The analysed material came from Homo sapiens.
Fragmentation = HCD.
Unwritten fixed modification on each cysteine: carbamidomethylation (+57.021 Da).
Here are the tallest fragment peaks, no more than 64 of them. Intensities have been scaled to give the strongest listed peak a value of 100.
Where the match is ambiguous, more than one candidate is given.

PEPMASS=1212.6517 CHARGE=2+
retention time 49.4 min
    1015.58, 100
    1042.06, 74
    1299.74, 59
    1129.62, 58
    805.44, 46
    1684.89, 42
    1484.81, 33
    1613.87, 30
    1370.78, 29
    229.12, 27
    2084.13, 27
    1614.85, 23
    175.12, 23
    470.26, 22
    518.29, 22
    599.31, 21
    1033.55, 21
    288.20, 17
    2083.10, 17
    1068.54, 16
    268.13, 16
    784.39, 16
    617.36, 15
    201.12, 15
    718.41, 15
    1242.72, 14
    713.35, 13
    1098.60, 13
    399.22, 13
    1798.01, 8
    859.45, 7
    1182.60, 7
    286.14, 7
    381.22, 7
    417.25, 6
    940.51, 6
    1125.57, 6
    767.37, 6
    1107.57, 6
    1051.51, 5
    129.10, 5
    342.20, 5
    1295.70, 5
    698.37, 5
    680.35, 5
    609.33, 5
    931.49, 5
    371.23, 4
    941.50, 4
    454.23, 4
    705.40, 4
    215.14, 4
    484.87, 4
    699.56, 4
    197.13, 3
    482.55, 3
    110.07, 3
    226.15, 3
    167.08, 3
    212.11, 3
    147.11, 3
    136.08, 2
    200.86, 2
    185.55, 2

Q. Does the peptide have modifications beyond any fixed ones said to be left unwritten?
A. None to report.

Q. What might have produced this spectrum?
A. EVIPSTLAENAGLNPISTVTELR
Confidence in the match: secure

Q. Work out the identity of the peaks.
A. y9 = 1015.58; y20²⁺ = 1042.06; y12 = 1299.74; y10 = 1129.62; y7 = 805.44; y16 = 1684.89; y14 = 1484.81; y15 = 1613.87; y13 = 1370.78; b2 = 229.12; y1 = 175.12; int. PSTLA = 470.26; y4 = 518.29; int. PSTLAE = 599.31; y20-NH3²⁺ = 1033.55; y2 = 288.20; y20 = 2083.10; int. PST-H2O = 268.13; y5 = 617.36; a2 = 201.12; y6 = 718.41; y11 = 1242.72; y21²⁺ = 1098.60; int. IPST = 399.22; b12 = 1182.60; int. PST = 286.14; y3 = 417.25; b9 = 940.51; b11 = 1125.57; b11-H2O = 1107.57; b3 = 342.20; b13 = 1295.70; b6-H2O = 609.33; y18-NH3²⁺ = 941.50; int. TL = 215.14; int. TL-H2O = 197.13; int. NP = 212.11

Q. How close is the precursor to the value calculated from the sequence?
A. Calculation gives m/z 1212.6527, hence an error of -0.8 ppm.